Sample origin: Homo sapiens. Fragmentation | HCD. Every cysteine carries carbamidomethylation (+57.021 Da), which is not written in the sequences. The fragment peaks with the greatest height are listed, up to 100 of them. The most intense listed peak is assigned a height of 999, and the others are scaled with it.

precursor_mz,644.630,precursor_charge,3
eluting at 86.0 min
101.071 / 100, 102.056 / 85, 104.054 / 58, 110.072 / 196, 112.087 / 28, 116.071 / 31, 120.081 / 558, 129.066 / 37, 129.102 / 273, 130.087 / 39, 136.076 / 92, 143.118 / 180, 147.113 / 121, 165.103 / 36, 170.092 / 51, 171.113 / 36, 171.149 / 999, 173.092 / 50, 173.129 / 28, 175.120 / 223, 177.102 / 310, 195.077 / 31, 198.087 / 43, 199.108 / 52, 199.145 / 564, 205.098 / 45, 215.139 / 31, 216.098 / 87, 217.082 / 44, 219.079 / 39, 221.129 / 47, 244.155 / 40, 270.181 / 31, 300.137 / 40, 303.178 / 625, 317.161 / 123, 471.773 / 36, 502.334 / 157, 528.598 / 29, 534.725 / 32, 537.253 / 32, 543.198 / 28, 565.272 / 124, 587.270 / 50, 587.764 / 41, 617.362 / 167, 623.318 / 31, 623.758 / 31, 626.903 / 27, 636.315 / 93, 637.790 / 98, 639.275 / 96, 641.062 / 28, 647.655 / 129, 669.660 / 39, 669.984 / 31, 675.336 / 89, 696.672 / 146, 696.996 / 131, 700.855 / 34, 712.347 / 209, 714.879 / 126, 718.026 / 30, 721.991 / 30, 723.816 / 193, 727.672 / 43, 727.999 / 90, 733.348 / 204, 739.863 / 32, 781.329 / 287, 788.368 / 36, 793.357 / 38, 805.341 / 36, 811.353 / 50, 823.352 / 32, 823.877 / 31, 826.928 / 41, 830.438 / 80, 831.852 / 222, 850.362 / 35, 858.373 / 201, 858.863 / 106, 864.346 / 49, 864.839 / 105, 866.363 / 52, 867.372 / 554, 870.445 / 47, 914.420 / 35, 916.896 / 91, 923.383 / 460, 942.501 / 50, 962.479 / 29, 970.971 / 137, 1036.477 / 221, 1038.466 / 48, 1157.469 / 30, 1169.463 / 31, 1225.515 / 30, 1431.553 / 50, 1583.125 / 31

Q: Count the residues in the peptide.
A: Peptide length = 18 residues.

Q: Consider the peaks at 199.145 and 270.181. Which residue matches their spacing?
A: The spacing of 71.036 matches alanine (A), whose residue mass is 71.037.

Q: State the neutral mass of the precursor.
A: Take the m/z, subtract 1.00728, multiply what remains by 3, and you get 1930.868 Da.

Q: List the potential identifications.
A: VVATN[+0.9840]GDTHLGGEDFDQR (99%)

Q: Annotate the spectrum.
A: imm Q = 101.07, imm E = 102.06, imm H = 110.07, imm R-NH3 = 112.09, imm F = 120.08, internal VA-CO = 143.12, internal VA = 171.11, a2 = 171.15, internal AT = 173.09, y1 = 175.12, b2 = 199.15, internal TN[+0.9840] = 217.08, b3 = 270.18, y2 = 303.18, y4 = 565.27, y10 2+ = 587.27, y11 2+ = 637.79, y13 2+ = 723.82, y14 2+ = 781.33, y15 2+ = 831.85, y16-H2O 2+ = 858.37, y16-NH3 2+ = 858.86, y7 = 866.36, y16 2+ = 867.37, y8 = 923.38, y9 = 1036.48

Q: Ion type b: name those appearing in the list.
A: b2 and b3.